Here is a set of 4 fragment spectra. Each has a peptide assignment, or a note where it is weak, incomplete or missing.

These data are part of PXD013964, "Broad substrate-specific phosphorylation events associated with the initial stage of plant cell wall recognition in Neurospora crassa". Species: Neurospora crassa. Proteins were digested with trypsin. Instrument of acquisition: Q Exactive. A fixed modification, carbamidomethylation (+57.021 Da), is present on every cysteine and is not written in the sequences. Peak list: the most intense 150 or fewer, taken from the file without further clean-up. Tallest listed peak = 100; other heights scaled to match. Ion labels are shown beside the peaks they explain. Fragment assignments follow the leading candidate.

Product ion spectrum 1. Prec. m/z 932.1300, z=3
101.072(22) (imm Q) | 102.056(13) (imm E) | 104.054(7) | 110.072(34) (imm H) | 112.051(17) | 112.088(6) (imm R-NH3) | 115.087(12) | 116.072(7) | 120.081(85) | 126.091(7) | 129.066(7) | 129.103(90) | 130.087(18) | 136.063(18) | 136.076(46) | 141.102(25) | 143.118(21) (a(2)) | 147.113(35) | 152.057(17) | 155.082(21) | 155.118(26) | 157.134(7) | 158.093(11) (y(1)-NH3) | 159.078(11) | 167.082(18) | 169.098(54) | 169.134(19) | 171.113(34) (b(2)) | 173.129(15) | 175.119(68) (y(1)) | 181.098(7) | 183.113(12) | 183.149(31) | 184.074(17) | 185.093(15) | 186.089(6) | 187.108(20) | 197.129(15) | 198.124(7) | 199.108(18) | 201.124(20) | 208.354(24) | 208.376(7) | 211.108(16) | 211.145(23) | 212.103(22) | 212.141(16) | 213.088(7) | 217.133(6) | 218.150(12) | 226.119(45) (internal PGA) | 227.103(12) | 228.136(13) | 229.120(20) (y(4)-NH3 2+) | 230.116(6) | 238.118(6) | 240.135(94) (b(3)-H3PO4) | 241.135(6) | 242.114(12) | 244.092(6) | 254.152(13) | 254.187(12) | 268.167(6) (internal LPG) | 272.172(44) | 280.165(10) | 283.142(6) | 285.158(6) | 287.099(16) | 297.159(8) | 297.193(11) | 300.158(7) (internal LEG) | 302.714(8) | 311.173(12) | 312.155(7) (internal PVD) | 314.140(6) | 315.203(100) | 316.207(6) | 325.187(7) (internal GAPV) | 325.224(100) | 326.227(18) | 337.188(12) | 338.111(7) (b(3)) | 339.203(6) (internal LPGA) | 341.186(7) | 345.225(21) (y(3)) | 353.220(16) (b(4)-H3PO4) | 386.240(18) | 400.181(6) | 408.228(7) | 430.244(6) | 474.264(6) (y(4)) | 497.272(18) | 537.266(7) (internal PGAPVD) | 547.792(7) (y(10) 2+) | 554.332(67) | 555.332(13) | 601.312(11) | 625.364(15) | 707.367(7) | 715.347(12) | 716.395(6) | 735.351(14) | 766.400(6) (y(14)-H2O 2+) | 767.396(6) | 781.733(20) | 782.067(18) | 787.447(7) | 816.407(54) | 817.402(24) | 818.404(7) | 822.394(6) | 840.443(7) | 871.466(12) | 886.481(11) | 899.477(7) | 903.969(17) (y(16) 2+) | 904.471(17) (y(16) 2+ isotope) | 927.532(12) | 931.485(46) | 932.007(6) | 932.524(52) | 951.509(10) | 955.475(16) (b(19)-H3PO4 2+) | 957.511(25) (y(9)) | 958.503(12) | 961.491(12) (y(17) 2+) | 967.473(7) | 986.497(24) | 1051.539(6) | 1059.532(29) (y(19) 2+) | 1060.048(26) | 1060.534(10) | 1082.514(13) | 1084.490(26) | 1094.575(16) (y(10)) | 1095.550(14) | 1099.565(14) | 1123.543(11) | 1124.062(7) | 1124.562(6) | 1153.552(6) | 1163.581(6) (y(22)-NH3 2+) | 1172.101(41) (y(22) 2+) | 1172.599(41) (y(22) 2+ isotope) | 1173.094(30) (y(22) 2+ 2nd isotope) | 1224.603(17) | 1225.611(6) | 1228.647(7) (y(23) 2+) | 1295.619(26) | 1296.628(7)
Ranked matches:
1. AVS[+79.9663]LPGAPVDKEQAQQHGNQALEGLR at M+1 (fairly high)
PTMs: phosphorylation on S3 | Molecular formula: C115H190N37O42P | Calculated mass: 2792.3607 Da | Intensity explained: 26% | From protein: Uncharacterized protein (NCU06265, Q7SB48)

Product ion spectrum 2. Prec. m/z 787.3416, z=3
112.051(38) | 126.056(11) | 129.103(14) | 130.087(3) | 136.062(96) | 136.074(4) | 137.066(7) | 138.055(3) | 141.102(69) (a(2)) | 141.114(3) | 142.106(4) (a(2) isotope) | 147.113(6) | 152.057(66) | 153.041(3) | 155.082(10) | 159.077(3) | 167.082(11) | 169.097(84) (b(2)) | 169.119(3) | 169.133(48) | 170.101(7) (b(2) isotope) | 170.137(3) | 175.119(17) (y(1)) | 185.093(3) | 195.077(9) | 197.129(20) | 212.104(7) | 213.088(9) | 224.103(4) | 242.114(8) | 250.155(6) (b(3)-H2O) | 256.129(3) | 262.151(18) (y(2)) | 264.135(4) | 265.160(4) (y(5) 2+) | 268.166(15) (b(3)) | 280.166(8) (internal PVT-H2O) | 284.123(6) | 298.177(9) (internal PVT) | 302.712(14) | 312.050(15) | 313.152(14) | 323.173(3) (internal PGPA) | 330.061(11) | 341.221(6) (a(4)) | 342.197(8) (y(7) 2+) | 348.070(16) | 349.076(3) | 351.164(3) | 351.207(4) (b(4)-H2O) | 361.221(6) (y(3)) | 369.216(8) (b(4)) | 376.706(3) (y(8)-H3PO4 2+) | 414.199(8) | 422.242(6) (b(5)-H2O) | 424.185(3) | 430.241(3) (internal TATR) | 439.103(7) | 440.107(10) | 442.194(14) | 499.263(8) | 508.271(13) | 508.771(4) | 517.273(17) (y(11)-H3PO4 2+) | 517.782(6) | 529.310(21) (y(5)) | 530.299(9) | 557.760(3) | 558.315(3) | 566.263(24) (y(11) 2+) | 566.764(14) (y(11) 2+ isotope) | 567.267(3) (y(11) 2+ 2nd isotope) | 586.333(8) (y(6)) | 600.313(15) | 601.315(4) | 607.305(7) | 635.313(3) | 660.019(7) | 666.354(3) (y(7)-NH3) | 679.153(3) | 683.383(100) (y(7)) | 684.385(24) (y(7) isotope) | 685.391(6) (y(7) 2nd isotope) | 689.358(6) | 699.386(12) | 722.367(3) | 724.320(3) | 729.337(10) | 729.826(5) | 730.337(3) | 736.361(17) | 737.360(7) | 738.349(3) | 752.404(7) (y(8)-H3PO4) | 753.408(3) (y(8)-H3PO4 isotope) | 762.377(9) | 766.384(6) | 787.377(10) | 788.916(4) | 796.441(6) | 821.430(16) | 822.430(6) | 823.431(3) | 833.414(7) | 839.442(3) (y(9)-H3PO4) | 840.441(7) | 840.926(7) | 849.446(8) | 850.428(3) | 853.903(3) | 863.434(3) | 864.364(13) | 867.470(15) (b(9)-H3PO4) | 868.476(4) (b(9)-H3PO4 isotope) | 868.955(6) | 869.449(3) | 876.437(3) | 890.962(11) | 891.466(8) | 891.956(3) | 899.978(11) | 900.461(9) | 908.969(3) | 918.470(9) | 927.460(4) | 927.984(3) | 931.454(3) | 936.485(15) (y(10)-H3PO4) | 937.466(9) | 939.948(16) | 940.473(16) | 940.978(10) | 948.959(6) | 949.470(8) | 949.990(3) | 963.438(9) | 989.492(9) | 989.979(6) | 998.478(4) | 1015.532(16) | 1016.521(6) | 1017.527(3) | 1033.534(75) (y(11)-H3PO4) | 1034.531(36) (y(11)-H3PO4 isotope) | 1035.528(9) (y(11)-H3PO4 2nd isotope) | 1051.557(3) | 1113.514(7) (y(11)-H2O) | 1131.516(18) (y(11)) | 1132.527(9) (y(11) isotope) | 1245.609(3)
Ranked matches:
1. APVTATRTS[+79.9663]PS[+79.9663]PPSS[+79.9663]PGPAVSR (medium)
2. APVTATRT[+79.9663]SPS[+79.9663]PPSS[+79.9663]PGPAVSR (very low)
3. APVTAT[+79.9663]RTSPS[+79.9663]PPSS[+79.9663]PGPAVSR (very low)
4. APVTATRTS[+79.9663]PS[+79.9663]PPS[+79.9663]SPGPAVSR (very low)
From protein: Wings apart-like protein C-terminal domain-containing protein (NCU01445, Q1K4R4)

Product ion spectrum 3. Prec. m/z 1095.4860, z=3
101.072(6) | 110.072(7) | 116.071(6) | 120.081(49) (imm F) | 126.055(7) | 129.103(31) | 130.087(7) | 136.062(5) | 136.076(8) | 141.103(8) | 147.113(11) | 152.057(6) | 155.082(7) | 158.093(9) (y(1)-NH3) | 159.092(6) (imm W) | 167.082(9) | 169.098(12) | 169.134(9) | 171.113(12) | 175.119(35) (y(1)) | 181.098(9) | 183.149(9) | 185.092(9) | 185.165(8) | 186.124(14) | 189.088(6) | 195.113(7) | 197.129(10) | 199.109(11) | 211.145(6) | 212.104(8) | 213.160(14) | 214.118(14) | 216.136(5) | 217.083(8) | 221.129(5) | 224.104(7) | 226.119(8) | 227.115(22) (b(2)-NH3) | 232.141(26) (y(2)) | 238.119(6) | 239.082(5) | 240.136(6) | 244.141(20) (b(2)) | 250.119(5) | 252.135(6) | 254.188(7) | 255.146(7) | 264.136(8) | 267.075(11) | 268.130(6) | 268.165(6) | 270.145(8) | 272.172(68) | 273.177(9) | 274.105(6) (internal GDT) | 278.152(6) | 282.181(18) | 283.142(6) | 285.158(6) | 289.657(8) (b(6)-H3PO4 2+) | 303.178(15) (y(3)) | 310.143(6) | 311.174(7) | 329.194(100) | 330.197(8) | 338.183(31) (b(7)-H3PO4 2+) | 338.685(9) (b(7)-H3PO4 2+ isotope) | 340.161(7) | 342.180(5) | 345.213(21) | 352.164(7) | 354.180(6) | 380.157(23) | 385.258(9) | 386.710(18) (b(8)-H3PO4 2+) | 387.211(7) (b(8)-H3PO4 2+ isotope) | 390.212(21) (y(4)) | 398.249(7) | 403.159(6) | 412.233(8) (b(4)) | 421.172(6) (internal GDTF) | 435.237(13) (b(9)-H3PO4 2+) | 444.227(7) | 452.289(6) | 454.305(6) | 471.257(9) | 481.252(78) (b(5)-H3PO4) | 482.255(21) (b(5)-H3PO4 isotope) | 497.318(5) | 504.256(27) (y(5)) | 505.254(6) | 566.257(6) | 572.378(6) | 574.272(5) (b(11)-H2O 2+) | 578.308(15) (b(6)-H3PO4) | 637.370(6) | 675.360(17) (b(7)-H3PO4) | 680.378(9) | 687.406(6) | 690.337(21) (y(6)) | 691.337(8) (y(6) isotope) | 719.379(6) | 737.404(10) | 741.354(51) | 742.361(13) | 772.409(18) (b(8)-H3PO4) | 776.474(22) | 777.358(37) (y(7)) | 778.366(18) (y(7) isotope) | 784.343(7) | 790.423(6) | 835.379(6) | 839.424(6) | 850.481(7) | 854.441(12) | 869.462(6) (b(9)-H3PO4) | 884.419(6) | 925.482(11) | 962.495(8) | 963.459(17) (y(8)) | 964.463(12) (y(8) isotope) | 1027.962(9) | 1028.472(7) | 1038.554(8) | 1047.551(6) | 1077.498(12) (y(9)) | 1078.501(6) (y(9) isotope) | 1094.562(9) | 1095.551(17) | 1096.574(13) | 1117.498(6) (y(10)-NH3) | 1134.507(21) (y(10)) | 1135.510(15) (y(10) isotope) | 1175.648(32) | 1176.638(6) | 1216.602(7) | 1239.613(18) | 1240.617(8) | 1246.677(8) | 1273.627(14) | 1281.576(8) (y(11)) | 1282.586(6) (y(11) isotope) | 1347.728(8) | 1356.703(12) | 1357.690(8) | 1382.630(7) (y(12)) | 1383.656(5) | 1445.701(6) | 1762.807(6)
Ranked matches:
1. SRPAS[+79.9663]PPPPPTFSTNGGGDTFGNWSWNSAGR at M+2 (high)
PTMs: phosphorylation on S5 | Molecular formula: C141H201N42O48P | Calculated mass: 3281.4316 Da | Intensity explained: 37% | From protein: HSF-type DNA-binding domain-containing protein (hsf-2, Q7RV23)

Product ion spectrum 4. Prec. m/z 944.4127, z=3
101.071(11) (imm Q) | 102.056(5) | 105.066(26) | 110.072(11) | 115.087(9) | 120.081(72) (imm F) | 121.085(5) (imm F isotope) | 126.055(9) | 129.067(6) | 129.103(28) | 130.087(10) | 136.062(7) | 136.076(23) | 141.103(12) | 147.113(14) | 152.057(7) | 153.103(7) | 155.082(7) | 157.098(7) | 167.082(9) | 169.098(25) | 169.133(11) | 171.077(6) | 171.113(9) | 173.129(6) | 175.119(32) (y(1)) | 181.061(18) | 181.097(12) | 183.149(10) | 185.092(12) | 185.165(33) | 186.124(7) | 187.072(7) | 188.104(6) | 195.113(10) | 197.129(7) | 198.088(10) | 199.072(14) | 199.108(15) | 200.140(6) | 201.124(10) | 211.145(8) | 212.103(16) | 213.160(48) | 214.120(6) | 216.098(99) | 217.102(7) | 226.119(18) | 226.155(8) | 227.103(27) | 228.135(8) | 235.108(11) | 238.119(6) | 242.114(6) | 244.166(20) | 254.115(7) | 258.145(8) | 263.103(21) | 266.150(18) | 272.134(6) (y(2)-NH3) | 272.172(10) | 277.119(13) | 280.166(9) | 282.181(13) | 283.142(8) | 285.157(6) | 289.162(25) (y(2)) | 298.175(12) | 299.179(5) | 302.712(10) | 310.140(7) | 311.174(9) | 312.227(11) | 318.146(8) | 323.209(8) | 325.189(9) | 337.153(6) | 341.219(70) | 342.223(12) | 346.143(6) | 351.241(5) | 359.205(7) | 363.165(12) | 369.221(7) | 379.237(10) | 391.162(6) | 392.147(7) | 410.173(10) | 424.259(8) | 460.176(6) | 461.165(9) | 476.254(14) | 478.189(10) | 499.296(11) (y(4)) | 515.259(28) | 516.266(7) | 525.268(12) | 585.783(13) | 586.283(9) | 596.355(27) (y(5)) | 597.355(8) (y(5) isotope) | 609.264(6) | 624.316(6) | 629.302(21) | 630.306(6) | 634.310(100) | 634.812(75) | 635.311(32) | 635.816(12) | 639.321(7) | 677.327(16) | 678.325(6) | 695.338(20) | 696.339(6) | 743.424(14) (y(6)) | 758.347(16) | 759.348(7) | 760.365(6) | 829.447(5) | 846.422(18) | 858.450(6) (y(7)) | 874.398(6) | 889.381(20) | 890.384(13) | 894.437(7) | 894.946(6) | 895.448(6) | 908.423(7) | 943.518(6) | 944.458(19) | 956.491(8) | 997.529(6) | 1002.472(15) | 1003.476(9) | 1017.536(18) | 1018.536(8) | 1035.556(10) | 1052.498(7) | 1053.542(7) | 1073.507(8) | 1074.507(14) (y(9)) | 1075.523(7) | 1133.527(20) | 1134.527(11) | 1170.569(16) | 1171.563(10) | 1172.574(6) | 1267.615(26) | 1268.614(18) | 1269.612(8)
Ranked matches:
1. FGNQGNSGQT[+79.9663]SQTPSSVTDDFPPLNR (very low)
2. MSPLNTDSSPFQSSPMS[+79.9663]PVDNATSPR at M+1 (very low)
3. MSPLNTDSSPFQSS[+79.9663]PMSPVDNATSPR at M+1 (very low)